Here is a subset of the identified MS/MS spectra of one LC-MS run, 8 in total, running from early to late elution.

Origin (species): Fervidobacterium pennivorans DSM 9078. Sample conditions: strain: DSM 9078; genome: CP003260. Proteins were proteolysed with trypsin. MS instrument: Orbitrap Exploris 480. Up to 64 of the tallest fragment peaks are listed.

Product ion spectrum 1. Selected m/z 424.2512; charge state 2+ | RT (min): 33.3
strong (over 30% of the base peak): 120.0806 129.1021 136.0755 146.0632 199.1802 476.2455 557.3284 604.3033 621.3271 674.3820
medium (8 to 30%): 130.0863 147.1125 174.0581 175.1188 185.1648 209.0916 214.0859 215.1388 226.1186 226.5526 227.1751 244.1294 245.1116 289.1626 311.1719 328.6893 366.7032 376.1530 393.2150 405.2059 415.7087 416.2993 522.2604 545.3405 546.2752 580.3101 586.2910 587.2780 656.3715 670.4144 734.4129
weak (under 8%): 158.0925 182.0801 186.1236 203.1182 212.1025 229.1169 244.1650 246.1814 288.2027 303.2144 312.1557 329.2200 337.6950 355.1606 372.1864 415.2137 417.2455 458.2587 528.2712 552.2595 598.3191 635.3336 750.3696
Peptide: LIVEM(+15.99)VK [99%]
Calculated mass: 846.4885 Da
Precursor error: -0.7 ppm
Protein's organism: Fervidobacterium pennivorans
Measured neutral mass: 846.488 Da
Order taken from the database: none
Identified fragments: 129.1021 [y1-H2O], 130.0863 [y1-NH3], 147.1125 [y1], 199.1802 [a2], 227.1751 [b2], 246.1814 [y2], 311.1719 [y5^2], 329.2200 [y3-CH4SO], 376.1530 [internal VEM(+15.99)], 393.2150 [y3], 458.2587 [y4-CH4SO], 522.2604 [y4], 557.3284 [y5-CH4SO], 604.3033 [y5-NH3], 621.3271 [y5], 670.4144 [y6-CH4SO], 734.4129 [y6]

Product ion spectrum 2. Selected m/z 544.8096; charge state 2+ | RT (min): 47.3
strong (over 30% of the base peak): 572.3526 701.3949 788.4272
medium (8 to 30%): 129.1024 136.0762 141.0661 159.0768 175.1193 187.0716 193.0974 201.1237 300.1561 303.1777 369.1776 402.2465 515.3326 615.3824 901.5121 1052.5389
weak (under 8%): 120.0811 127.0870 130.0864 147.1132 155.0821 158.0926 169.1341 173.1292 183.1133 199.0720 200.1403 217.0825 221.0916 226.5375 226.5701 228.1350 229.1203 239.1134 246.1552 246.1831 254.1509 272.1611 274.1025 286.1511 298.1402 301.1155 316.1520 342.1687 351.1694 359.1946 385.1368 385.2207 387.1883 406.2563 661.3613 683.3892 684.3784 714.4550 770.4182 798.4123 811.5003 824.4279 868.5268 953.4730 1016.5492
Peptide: GYGPVANAIVK [90%]
Calculated mass: 1087.6026 Da
Precursor error: +1.9 ppm
Protein's organism: Fervidobacterium pennivorans
Measured neutral mass: 1087.605 Da
Order taken from the database: G1-Y2, A6-I9
Identified fragments: 129.1024 [y1-H2O], 130.0864 [y1-NH3], 136.0762 [imm Y], 147.1132 [y1], 193.0974 [a2], 221.0916 [b2], 246.1831 [y2], 406.2563 [y8^2], 615.3824 [y6], 714.4550 [y7], 811.5003 [y8], 868.5268 [y9]
Looks chimeric with: ADLSEGLVGAR/2 at m/z 544.29, with 175.1193 [y1], 187.0716 [b2], 246.1552 [y2], 300.1561 [b3], 303.1777 [y3], 387.1883 [b4], 402.2465 [y4], 515.3326 [y5], 572.3526 [y6], 701.3949 [y7], 788.4272 [y8], 901.5121 [y9]

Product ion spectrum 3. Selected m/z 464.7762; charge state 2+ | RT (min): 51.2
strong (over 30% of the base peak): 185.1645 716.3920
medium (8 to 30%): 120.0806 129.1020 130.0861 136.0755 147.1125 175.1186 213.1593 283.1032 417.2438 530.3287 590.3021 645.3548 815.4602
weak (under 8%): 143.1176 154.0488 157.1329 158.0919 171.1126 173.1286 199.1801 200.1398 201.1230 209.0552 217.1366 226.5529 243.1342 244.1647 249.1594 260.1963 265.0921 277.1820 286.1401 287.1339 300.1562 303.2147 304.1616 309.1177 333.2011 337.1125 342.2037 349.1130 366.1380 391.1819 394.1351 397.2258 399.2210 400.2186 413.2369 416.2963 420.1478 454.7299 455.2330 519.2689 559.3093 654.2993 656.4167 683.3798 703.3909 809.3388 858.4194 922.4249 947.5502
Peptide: LVADIIER [99%]
Calculated mass: 927.5389 Da
Precursor error: -1.2 ppm
Protein's organism: Fervidobacterium pennivorans
Measured neutral mass: 927.538 Da
Order taken from the database: none
Identified fragments: 143.1176 [internal VA-CO], 158.0919 [y1-NH3], 171.1126 [internal VA], 175.1186 [y1], 185.1645 [a2], 213.1593 [b2], 243.1342 [internal IE], 286.1401 [internal VAD], 287.1339 [y2-NH3], 300.1562 [internal ADI], 304.1616 [y2], 342.2037 [internal DII], 399.2210 [b4], 400.2186 [y3-NH3], 413.2369 [internal ADII], 417.2438 [y3], 530.3287 [y4], 645.3548 [y5], 716.3920 [y6], 815.4602 [y7]

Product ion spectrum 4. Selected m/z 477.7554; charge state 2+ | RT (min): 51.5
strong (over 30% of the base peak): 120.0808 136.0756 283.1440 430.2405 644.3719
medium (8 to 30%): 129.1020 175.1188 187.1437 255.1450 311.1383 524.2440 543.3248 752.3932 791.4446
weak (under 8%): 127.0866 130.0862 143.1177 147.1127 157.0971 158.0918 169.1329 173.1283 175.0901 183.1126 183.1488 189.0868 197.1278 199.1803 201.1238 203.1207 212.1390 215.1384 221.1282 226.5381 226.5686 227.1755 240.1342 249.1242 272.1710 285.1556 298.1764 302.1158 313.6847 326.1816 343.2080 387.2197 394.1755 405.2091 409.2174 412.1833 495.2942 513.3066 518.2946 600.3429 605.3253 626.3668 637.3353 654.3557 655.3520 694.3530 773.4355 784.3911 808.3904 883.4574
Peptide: YFTISAPR [99%]
Calculated mass: 953.4971 Da
Precursor error: -0.9 ppm
Protein's organism: Fervidobacterium pennivorans
Measured neutral mass: 953.496 Da
Order taken from the database: none
Identified fragments: 120.0808 [imm F], 136.0756 [imm Y], 158.0918 [y1-NH3], 173.1283 [internal IS-CO], 175.1188 [y1], 183.1126 [internal IS-H2O], 187.1437 [internal TI-CO], 197.1278 [internal TI-H2O], 201.1238 [internal IS], 215.1384 [internal TI], 221.1282 [internal FT-CO], 249.1242 [internal FT], 255.1450 [y2-NH3], 272.1710 [y2], 283.1440 [a2], 311.1383 [b2], 313.6847 [y6-H2O^2], 326.1816 [y3-NH3], 343.2080 [y3], 387.2197 [y7-H2O^2], 394.1755 [b3-H2O], 412.1833 [b3], 430.2405 [y4], 543.3248 [y5], 626.3668 [y6-H2O], 644.3719 [y6], 773.4355 [y7-H2O], 791.4446 [y7]

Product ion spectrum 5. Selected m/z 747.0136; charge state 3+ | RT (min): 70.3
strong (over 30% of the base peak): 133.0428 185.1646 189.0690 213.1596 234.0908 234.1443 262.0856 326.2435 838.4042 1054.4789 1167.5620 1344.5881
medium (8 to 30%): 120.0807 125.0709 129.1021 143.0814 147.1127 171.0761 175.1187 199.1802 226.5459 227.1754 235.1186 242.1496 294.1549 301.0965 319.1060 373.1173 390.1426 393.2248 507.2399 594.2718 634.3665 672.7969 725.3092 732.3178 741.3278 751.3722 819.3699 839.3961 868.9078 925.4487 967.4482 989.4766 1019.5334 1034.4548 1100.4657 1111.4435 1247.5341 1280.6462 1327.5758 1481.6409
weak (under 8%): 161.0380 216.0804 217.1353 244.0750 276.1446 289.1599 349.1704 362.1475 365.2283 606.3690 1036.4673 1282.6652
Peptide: C(+57.02)TGALVGVHPFGGFNMSGTDSK [99%]
Calculated mass: 2238.0198 Da
Precursor error: -0.4 ppm
Protein's organism: Fervidobacterium pennivorans
Measured neutral mass: 2238.019 Da
Order taken from the database: C1-T2, G7-V8, G12-N15, G18-T19
Identified fragments: 120.0807 [imm F], 129.1021 [y1-H2O], 133.0428 [a1], 147.1127 [y1], 234.0908 [a2], 234.1443 [y2], 242.1496 [internal GAL], 244.0750 [b2-H2O], 262.0856 [b2], 294.1549 [internal GVH], 301.0965 [b3-H2O], 319.1060 [b3], 349.1704 [y3], 362.1475 [a4], 390.1426 [b4], 393.2248 [internal VGVH], 507.2399 [y5], 594.2718 [y6], 672.7969 [y13^2], 725.3092 [y7], 732.3178 [y14-H2O^2], 741.3278 [y14^2], 819.3699 [y16^2], 868.9078 [y17^2], 925.4487 [y18^2], 989.4766 [y20^2], 1100.4657 [y11], 1247.5341 [y12], 1344.5881 [y13], 1481.6409 [y14]
Looks chimeric with: VLLLSESGYEINR/2 at m/z 746.90, with 175.1187 [y1], 213.1596 [b2], 289.1599 [y2], 326.2435 [b3], 751.3722 [y6], 838.4042 [y7], 967.4482 [y8], 1054.4789 [y9], 1167.5620 [y10], 1280.6462 [y11]

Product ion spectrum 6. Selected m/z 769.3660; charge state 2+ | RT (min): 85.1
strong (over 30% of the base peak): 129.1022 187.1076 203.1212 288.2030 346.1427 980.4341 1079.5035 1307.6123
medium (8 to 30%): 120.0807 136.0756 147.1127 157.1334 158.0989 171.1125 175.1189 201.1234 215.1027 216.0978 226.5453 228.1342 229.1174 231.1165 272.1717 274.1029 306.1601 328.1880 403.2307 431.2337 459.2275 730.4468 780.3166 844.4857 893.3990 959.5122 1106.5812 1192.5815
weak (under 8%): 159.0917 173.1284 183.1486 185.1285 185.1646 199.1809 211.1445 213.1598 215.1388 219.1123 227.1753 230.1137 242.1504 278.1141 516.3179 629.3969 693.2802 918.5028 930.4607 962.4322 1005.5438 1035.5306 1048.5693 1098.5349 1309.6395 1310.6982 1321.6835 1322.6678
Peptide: MVDLVSLSEEEMR [99%]
Calculated mass: 1536.7164 Da
Precursor error: +0.7 ppm
Protein's organism: Fervidobacterium pennivorans
Measured neutral mass: 1536.717 Da
Order taken from the database: M1-V2
Identified fragments: 173.1284 [internal SL-CO], 175.1189 [y1], 185.1646 [internal LV-CO], 187.1076 [internal VS], 201.1234 [internal SL], 203.1212 [a2], 213.1598 [internal LV], 215.1027 [internal VD], 229.1174 [internal DL], 231.1165 [b2], 306.1601 [y2], 328.1880 [internal VDL], 346.1427 [b3], 431.2337 [a4], 459.2275 [b4], 693.2802 [y5], 780.3166 [y6], 893.3990 [y7], 962.4322 [y8-H2O], 980.4341 [y8], 1079.5035 [y9], 1192.5815 [y10], 1307.6123 [y11]

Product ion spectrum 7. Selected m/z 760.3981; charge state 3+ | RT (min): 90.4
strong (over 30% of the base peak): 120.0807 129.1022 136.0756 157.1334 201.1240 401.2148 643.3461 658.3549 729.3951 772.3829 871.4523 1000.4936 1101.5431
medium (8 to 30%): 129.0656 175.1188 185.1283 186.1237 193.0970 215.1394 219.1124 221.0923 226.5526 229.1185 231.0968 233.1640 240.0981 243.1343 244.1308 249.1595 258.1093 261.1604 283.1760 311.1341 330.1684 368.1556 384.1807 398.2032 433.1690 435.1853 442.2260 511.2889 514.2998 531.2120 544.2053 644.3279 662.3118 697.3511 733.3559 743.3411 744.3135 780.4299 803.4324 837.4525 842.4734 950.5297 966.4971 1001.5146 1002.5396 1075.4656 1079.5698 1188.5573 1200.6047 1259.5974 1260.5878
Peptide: LYKDFLGLEVTEVEELPER [99%]
Calculated mass: 2278.1733 Da
Precursor error: -0.4 ppm
Protein's organism: Fervidobacterium pennivorans
Measured neutral mass: 2278.172 Da
Order taken from the database: L1-L6, P17-E18
Identified fragments: 120.0807 [imm F], 136.0756 [imm Y], 175.1188 [y1], 249.1595 [a2], 330.1684 [internal EVT], 401.2148 [y3], 514.2998 [y4], 643.3461 [y5], 772.3829 [y6], 780.4299 [b6], 837.4525 [b7], 871.4523 [y7], 950.5297 [b8], 1000.4936 [y8], 1079.5698 [b9], 1101.5431 [y9], 1200.6047 [y10]

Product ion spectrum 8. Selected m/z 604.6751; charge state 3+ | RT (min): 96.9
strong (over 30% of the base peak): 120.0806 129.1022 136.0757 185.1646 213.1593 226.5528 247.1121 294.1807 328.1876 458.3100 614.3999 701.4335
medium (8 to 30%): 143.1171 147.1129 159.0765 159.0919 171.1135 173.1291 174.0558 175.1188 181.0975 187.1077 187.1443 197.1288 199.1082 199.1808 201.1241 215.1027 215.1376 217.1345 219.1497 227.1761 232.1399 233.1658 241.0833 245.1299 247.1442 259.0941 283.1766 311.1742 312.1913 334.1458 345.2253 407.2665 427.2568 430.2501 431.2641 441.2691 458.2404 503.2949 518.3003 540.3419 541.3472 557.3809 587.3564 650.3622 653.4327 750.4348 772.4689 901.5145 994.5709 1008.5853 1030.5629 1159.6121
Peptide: VIDVLIEEEASGVLIGR [99%]
Calculated mass: 1811.0040 Da
Precursor error: -0.3 ppm
Protein's organism: Fervidobacterium pennivorans
Measured neutral mass: 1811.003 Da
Order taken from the database: V1-I2
Identified fragments: 175.1188 [y1], 185.1646 [a2], 213.1593 [b2], 232.1399 [y2], 328.1876 [b3], 345.2253 [y3], 427.2568 [b4], 441.2691 [internal IDVL], 458.3100 [y4], 540.3419 [b5], 557.3809 [y5], 614.3999 [y6], 653.4327 [b6], 701.4335 [y7], 772.4689 [y8], 901.5145 [y9], 1030.5629 [y10], 1159.6121 [y11]